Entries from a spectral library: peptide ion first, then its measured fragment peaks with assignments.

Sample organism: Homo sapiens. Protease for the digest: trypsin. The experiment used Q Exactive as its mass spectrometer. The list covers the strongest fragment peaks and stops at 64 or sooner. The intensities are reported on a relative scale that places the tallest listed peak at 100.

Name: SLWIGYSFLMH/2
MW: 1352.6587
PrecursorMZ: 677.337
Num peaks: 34
156.076 30 y1
159.091 100 imm(W)
170.060 2
173.128 27 a2
175.117 3
187.087 6
200.142 2
201.123 11 b2
219.175 8
255.148 7
269.106 3 y2-H2O
272.175 26 int. LW-CO
287.117 25 y2
300.169 3 int. LW
342.175 2
348.191 4 int. SFL
387.202 25 b3
400.201 9 y3
437.176 4
470.265 2
500.291 3 b4
501.307 2
540.283 5
547.267 5 y4
550.268 2
568.280 4 y9-H2O++
573.267 2
634.303 6 y5
699.312 3
797.372 3 y6
854.385 40 y7
967.476 7 y8
968.476 9
1153.551 2 y9
Reliability: firm, 99%

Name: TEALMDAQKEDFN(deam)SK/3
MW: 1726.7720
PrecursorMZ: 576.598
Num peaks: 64
140.070 25
141.102 9
147.112 21 y1
157.133 21 int. AL-CO
159.076 22 int. DA-CO
159.113 8
168.065 15
169.134 10
171.076 11
171.148 13
175.119 11
185.092 18
185.128 14 int. AL
187.071 14 int. DA
199.144 8
203.102 100 a2
214.155 16
216.133 7 y2-H2O
217.137 7
228.097 14
231.097 65 b2
234.144 78 y2
251.139 8
263.102 9 int. DF
285.118 13
302.135 21 b3
307.144 18
315.129 10 int. DAQ
338.171 12
349.171 23 y3
355.073 7
406.207 10
456.208 6
478.226 5 y4-H2O
496.241 24 y4
501.239 13
526.177 5
526.254 5
553.283 15
558.256 41
585.309 5
591.768 5 y10++
614.298 5
664.315 12
682.321 19
687.299 5
713.828 6 y12++
721.340 28
727.383 12
740.318 12 y6
749.349 26 y13++
781.396 7
834.370 6
857.409 9
858.423 5
868.415 71
925.440 6
949.396 6
953.517 21
998.450 6
1054.474 8
1080.427 7
1182.524 13 y10
1313.559 26 y11
Reliability: firm, 99%

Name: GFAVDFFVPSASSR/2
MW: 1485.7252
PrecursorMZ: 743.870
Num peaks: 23
143.117 6
177.101 9 a2
201.123 6
205.097 40 b2
211.110 6
229.074 6
231.114 6
235.592 6
254.937 6
276.134 30 b3
286.139 7 int. AVD
344.628 7
364.192 7
521.678 7
531.898 7
587.271 9 y6-NH3
604.304 100 y6
703.371 23 y7
850.436 34 y8
997.510 18 y9
998.486 10
1112.531 72 y10
1312.356 9
Reliability: firm, 99%

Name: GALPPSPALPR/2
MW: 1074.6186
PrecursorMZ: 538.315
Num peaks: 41
112.087 1 imm(R-NH3)
120.081 5
122.883 1
129.103 3
136.076 5
167.056 2
175.120 4 y1
183.150 2 int. LP-CO
185.092 2 int. PS
197.129 2
211.146 2 int. LP
216.098 3
235.111 1
242.150 4 b3
272.171 3 y2
277.177 3 y5++
282.146 3 int. PPS
299.062 7
301.061 7
320.694 1 y6++
331.202 2
369.221 7 y7++
371.178 1
417.038 4
417.817 1
419.260 1
438.807 1
440.727 3
442.729 2
462.200 1
475.273 1
484.257 2
553.347 12 y5
604.314 3
622.385 1
640.380 6 y6
737.430 31 y7
814.448 3
817.455 1 y8-NH3
834.483 100 y8
848.449 4
Reliability: firm, 99%